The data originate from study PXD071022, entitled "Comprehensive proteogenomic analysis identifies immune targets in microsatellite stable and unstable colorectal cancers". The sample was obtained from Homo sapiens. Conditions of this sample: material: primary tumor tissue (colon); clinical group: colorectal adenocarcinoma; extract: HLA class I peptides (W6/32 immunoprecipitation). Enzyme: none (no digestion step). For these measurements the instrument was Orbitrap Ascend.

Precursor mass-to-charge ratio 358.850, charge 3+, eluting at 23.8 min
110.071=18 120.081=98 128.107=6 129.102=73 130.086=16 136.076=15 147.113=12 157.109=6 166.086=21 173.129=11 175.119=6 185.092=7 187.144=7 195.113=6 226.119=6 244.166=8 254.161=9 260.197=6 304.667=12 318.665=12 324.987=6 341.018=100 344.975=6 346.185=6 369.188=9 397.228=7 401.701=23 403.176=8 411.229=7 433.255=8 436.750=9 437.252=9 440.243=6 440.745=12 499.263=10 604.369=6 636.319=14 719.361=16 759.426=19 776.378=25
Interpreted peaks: 166.086 y1 +F, 254.161 b2 +RP, 499.263 b5 +GST, 636.319 b6 +H, 318.665 b6++, 369.188 b7++ +T, 719.361 b7-H2O, 110.071 Imm-H, 120.081 Imm-F
Proposed peptide: RPGSTHTTAF [high]
Mods: none
Calculated mass: 1073.5254 Da
Explained intensity: 31%
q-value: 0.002
Organism: Homo sapiens
Measured neutral mass: 1073.528 Da